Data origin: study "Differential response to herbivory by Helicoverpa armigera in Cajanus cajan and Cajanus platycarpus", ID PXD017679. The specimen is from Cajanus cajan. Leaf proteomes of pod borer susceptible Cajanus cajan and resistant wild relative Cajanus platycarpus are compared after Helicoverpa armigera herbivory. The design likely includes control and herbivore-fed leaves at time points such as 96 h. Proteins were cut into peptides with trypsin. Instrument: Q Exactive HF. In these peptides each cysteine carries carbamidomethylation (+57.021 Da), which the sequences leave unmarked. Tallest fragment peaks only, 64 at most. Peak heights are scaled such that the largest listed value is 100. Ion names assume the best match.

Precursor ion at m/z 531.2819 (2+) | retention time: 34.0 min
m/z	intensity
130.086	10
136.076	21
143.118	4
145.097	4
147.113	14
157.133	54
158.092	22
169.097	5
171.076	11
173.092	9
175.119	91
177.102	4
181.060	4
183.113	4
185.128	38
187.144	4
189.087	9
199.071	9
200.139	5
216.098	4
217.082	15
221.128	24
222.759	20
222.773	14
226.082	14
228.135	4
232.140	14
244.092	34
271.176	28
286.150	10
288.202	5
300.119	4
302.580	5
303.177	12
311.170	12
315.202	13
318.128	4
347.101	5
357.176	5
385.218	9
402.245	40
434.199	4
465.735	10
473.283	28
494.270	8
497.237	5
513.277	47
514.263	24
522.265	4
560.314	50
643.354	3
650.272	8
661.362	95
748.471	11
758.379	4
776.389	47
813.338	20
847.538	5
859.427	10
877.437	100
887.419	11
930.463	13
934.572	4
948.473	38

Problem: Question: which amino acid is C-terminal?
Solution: It is arginine (R).

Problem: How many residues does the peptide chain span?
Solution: It has 10 residues.

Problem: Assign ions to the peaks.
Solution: 175.12 = y1 +R, 303.18 = y2 +Q, 473.28 = y4 +GL, 560.31 = y5 +S, 661.36 = y6 +T, 776.39 = y7 +D, 877.44 = y8 +T, 948.47 = y9 +A, 185.13 = b2 +LA, 158.09 = y1-NH3, 286.15 = y2-NH3, 643.35 = y6-H2O, 758.38 = y7-H2O, 859.43 = y8-H2O, 930.46 = y9-H2O, 465.74 = y9-H2O²⁺, 157.13 = a2, 145.10 = int(AT-CO), 171.08 = int(TS-H2O), 173.09 = int(AT), 189.09 = int(TS), 199.07 = int(TD-H2O), 217.08 = int(TD), 300.12 = int(TDT-H2O), 318.13 = int(TDT)

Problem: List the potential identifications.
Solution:
- LATDTSGLQR (prob. 0.99)

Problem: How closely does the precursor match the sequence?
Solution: Compared with the calculated m/z (531.2829), the error amounts to -1.9 ppm.

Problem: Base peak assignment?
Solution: Identity of m/z 877.437: y8 - the last 8 residues (TDTSGLQR), charge 1+.